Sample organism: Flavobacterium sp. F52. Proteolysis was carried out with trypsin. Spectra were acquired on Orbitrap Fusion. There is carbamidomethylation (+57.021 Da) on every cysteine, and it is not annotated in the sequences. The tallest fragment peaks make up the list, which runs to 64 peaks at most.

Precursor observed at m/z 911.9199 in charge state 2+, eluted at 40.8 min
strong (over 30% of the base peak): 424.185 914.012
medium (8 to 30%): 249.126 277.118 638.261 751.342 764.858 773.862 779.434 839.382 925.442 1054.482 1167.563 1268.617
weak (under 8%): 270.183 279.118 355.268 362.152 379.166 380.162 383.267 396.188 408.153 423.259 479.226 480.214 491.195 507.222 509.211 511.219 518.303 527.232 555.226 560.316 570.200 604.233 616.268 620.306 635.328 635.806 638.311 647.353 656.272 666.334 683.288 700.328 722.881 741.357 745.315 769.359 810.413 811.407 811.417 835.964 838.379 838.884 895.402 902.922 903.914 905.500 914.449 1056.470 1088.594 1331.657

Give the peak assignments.
423.259 -> y3 +LYK | 560.316 -> y4 +H | 647.353 -> y5 +S | 810.413 -> y6 +Y | 925.442 -> y7 +D | 1054.482 -> y8 +E | 1167.563 -> y9 +I | 1268.617 -> y10 +T | 700.328 -> y11(2+) +M | 773.862 -> y12(2+) +F | 838.379 -> y13(2+) +E | 277.118 -> b2 +FE | 424.185 -> b3 +F | 555.226 -> b4 +M | 656.272 -> b5 +T | 769.359 -> b6 +I | 764.858 -> y12-18(2+) | 638.261 -> b5-18 | 751.342 -> b6-18 | 249.126 -> a2 | 396.188 -> a3 | 527.232 -> a4 | 902.922 -> precursor-18(2+) | 279.118 -> int(FM) | 362.152 -> int(FMT-18) | 380.162 -> int(FMT)

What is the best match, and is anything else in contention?
FEFMTIEDYSHLYK
Assignment confidence: secure, 99%

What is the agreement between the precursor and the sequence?
Error -1.7 ppm vs. calculated m/z 911.9215.